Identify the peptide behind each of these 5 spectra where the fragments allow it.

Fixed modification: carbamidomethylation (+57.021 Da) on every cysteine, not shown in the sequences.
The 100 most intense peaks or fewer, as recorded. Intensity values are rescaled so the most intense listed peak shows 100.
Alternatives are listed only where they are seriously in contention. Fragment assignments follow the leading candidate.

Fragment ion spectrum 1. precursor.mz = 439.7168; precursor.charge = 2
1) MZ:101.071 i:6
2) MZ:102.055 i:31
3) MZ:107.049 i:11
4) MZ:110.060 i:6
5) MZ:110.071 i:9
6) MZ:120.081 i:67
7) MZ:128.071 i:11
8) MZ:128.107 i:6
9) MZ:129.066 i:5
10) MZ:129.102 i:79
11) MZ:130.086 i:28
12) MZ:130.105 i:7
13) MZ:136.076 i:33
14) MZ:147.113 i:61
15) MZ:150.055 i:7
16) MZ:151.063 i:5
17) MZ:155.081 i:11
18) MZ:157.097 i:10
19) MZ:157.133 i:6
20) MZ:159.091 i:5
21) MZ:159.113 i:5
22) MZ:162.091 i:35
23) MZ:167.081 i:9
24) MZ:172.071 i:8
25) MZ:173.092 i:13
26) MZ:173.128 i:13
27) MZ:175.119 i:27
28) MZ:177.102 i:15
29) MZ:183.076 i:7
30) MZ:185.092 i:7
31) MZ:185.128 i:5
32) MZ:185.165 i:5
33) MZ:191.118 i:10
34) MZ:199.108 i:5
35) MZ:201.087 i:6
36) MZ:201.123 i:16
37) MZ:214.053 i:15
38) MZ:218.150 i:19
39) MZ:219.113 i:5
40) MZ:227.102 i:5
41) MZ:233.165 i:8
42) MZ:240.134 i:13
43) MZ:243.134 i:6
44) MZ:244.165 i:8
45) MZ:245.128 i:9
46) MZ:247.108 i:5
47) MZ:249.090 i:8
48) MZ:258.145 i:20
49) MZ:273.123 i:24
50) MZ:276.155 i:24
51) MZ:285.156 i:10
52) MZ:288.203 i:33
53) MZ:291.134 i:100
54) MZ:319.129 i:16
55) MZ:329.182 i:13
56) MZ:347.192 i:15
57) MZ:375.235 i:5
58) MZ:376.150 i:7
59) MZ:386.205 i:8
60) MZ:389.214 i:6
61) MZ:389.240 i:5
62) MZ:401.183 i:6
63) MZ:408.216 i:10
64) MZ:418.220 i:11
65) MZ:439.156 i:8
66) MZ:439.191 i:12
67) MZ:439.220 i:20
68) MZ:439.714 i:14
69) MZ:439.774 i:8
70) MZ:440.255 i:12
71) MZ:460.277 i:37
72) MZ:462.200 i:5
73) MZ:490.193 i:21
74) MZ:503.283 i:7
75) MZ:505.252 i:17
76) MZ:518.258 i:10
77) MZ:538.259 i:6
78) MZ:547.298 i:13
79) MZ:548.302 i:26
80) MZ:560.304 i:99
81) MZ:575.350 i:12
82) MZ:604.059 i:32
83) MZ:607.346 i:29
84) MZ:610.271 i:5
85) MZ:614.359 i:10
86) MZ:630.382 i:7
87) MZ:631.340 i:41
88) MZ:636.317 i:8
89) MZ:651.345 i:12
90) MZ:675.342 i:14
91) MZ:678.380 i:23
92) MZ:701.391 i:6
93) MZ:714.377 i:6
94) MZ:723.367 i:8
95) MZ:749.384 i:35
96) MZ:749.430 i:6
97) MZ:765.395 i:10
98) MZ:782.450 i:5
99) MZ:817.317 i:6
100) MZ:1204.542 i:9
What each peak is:
* 147.113 = y1
* 276.155 = y2
* 389.240 = y3
* 503.283 = y4
* 560.304 = y5
* 723.367 = y6
* 319.129 = b2
* 376.150 = b3
* 490.193 = b4
* 129.102 = y1-H2O
* 130.086 = y1-NH3
* 258.145 = y2-H2O
* 128.071 = a1
* 291.134 = a2
* 462.200 = a4
* 439.714 = precursor^2+
* 285.156 = internal GNI
* 102.055 = imm(E)
* 136.076 = imm(Y)
* 130.105 = y1-H2O M+1
What it could be: {"[+26.0157]-EYGNIEK": "fairly high, 90%"}
Measured neutral mass: 877.419 Da

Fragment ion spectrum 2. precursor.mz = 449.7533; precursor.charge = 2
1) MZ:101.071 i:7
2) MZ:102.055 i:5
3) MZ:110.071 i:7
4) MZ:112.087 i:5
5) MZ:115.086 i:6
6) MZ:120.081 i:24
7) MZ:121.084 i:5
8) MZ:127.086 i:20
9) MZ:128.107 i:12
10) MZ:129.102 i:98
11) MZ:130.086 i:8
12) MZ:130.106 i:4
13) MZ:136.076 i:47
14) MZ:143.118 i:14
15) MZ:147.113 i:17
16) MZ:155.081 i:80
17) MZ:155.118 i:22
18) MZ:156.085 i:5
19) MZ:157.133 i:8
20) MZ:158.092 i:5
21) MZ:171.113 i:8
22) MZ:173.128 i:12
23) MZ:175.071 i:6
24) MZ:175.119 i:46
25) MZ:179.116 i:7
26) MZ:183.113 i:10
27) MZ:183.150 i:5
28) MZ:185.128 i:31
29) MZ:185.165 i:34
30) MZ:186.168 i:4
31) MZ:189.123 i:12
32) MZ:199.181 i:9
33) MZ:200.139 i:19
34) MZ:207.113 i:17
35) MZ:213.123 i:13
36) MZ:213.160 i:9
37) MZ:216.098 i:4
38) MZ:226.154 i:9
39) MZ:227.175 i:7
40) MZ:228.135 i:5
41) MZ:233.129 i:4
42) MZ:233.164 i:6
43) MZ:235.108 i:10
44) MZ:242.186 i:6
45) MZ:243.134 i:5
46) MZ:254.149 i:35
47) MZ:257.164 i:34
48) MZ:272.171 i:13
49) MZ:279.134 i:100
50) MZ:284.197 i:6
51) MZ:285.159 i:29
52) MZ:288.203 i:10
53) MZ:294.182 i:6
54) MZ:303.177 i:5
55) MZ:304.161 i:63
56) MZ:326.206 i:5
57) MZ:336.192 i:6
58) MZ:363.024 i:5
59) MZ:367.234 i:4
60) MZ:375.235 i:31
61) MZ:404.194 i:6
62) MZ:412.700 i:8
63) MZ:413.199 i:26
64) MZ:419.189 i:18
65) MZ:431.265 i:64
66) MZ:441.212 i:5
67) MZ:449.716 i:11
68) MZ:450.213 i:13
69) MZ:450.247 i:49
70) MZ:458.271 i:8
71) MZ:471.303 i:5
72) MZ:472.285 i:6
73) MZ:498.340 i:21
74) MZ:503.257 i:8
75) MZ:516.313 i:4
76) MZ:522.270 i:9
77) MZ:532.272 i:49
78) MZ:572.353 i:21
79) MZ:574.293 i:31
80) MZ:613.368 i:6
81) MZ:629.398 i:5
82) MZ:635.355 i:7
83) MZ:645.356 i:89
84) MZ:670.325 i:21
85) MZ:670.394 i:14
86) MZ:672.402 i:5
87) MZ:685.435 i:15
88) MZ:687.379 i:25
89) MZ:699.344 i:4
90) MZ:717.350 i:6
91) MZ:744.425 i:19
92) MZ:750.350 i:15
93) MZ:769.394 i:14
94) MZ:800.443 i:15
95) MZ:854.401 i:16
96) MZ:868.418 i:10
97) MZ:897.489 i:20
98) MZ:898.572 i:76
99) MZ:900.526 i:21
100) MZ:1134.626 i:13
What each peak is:
* 175.119 = y1
* 304.161 = y2
* 419.189 = y3
* 532.272 = y4
* 645.356 = y5
* 744.425 = y6
* 155.081 = b2
* 254.149 = b3
* 367.234 = b4
* 158.092 = y1-NH3
* 127.086 = a2
* 226.154 = a3
* 102.055 = imm(E)
* 112.087 = imm(R-NH3)
* 156.085 = b2 M+1
What it could be: {"[+26.0157]-AGVILDER": "fairly high, 85%"}
Measured neutral mass: 897.492 Da

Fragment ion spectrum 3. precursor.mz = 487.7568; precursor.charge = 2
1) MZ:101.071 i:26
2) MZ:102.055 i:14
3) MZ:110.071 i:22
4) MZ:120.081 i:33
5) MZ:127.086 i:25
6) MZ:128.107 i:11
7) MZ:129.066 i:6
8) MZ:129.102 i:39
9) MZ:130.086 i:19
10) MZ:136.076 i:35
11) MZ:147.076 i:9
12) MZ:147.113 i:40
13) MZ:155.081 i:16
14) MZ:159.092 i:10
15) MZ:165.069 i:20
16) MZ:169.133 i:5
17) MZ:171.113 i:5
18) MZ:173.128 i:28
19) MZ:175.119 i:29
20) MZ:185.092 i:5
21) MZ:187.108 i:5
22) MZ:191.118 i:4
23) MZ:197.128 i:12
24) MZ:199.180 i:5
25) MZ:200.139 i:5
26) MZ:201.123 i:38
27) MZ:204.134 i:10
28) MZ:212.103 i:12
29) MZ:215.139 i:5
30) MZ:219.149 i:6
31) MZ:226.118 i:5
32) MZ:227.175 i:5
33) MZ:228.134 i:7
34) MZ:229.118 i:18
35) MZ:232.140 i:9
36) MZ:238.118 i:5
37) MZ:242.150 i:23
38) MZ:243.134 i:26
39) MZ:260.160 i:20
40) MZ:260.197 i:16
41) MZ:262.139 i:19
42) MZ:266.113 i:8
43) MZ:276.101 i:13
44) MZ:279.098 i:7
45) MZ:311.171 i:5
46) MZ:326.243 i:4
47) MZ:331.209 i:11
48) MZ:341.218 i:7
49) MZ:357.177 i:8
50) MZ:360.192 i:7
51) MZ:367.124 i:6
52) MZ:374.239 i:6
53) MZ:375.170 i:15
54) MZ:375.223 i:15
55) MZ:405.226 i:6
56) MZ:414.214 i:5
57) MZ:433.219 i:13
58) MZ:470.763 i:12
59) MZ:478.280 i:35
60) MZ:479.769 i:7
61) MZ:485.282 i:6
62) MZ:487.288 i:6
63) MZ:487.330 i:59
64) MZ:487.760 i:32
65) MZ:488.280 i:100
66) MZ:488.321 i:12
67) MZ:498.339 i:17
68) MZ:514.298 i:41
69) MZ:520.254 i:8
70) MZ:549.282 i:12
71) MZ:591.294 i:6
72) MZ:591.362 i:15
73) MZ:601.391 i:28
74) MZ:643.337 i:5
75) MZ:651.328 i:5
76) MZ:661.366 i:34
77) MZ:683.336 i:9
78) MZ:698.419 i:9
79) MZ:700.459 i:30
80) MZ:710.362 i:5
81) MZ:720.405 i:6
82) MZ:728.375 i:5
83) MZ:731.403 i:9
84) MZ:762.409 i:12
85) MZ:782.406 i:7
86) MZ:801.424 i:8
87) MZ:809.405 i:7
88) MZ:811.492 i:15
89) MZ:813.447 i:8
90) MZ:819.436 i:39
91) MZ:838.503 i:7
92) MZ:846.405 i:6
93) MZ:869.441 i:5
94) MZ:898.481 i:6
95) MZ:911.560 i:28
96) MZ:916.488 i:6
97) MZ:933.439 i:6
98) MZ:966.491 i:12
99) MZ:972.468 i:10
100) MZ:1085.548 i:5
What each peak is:
* 175.119 = y1
* 514.298 = y4
* 661.366 = y5
* 762.409 = y6
* 819.436 = y7
* 916.488 = y8
* 155.081 = b2
* 212.103 = b3
* 801.424 = y7-H2O
* 898.481 = y8-H2O
* 127.086 = a2
* 102.055 = imm(E)
* 120.081 = imm(F)
What it could be: {"GPGTFPLER as its M+1 isotope": "fairly high, 90%"}
Measured neutral mass: 973.499 Da (M+1 peak)

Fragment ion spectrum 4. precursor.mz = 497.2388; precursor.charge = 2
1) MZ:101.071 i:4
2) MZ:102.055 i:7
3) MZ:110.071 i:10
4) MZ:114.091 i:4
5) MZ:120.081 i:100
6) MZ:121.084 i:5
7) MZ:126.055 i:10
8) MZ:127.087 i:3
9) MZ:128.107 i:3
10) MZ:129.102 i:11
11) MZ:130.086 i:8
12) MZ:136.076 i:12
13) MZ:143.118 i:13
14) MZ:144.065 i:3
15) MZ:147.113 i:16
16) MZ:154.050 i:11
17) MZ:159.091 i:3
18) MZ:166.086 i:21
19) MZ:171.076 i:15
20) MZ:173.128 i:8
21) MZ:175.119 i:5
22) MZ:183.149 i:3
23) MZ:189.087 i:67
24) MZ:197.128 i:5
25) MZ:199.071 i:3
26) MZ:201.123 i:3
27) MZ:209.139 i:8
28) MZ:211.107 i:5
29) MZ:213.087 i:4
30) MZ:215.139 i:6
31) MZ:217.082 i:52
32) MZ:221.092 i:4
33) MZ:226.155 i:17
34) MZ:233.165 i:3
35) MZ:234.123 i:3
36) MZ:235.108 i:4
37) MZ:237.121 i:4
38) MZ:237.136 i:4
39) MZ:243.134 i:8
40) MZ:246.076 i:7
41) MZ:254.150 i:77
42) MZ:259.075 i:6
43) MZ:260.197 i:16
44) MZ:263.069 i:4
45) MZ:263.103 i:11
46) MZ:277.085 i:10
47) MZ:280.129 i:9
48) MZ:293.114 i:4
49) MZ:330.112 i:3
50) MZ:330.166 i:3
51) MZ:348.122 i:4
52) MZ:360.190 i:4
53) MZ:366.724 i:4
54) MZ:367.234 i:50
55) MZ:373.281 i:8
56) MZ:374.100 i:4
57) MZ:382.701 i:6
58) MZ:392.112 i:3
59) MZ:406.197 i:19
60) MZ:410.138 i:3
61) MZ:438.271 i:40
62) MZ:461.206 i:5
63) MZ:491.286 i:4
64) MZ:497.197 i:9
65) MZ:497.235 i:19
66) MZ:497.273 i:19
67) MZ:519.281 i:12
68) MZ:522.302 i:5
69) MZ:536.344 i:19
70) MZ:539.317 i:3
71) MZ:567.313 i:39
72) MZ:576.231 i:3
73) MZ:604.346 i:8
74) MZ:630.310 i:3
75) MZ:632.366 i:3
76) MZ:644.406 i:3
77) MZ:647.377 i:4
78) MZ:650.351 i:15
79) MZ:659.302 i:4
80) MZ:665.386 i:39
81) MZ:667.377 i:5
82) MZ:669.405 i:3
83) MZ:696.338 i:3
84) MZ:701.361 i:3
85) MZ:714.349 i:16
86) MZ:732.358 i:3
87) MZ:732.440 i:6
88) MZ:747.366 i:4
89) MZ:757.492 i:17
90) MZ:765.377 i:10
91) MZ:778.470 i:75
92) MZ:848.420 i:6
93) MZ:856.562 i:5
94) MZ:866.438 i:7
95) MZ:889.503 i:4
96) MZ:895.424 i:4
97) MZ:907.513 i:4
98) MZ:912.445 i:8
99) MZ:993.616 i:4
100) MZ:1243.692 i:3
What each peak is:
* 166.086 = y1
* 280.129 = y2
* 254.150 = b2
* 367.234 = b3
* 438.271 = b4
* 567.313 = b5
* 714.349 = b6
* 263.103 = y2-NH3
* 410.138 = y3-NH3
* 237.121 = b2-NH3
* 650.351 = b6-CH4SO
* 696.338 = b6-H2O
* 226.155 = a2
* 539.317 = a5
* 497.235 = precursor^2+
* 330.112 = internal AEM[+15.9949]-H2O
* 348.122 = internal AEM[+15.9949]
* 461.206 = internal LAEM[+15.9949]
* 101.071 = imm(Q)
* 102.055 = imm(E)
* 120.081 = imm(F)
* 121.084 = imm(F) M+1
What it could be: {"[+26.0157]-VQLAEM[+15.9949]NF": "fairly high, 90%"}
Measured neutral mass: 992.463 Da

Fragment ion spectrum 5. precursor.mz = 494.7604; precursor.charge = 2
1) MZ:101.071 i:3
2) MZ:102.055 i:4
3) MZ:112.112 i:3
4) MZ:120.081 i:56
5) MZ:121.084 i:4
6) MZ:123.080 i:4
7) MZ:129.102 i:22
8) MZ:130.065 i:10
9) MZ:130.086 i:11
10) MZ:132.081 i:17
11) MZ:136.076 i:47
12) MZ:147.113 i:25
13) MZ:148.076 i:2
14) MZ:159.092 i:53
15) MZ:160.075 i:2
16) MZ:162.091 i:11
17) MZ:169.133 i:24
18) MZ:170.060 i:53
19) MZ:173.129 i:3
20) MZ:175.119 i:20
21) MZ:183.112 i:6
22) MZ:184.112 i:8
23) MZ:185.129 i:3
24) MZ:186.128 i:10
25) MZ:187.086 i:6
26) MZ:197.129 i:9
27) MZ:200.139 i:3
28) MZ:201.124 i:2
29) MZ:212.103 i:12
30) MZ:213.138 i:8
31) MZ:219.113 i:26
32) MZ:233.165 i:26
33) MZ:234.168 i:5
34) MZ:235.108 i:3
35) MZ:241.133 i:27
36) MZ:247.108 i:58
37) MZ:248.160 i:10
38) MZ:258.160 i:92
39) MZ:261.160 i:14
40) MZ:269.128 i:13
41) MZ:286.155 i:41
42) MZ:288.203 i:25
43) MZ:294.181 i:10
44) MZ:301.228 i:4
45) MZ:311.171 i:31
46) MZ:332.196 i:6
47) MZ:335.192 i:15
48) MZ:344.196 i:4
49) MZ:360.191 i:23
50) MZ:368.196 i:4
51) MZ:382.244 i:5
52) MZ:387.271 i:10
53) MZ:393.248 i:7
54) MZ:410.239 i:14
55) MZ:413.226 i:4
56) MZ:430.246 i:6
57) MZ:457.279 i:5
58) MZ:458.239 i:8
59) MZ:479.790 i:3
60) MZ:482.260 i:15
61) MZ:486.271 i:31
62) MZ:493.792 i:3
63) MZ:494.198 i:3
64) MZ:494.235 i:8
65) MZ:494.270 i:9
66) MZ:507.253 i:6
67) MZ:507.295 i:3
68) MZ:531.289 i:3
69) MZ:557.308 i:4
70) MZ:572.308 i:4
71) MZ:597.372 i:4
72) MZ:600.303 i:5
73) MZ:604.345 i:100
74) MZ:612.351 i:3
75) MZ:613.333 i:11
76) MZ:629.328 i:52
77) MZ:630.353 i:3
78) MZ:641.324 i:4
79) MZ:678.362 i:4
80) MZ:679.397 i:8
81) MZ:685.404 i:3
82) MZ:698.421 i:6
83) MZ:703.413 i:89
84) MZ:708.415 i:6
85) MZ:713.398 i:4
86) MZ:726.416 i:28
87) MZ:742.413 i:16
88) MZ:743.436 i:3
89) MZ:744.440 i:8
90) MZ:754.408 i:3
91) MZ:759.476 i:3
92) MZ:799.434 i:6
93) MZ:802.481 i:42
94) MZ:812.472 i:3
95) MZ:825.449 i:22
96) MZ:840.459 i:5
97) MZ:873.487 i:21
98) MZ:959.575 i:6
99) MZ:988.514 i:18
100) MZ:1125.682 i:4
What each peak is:
* 147.113 = y1
* 248.160 = y2
* 335.192 = y3
* 482.260 = y4
* 629.328 = y5
* 742.413 = y6
* 799.434 = y7
* 247.108 = b2
* 360.191 = b3
* 129.102 = y1-H2O
* 130.086 = y1-NH3
* 162.091 = a1
* 219.113 = a2
* 332.196 = a3
* 988.514 = precursor
* 120.081 = imm(F)
* 136.076 = imm(Y)
* 121.084 = imm(F) M+1
What it could be: {"[+26.0157]-YGIFFSTK": "medium, 80%"}
Measured neutral mass: 987.506 Da

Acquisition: Sampled organism(s): Nicotiana benthamiana. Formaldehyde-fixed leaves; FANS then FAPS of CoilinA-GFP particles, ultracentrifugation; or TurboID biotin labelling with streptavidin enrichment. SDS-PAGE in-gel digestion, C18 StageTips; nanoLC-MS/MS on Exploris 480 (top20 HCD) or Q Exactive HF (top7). Cleaved with trypsin. Fragments with a clear isotope pattern were recalculated as singly charged ions.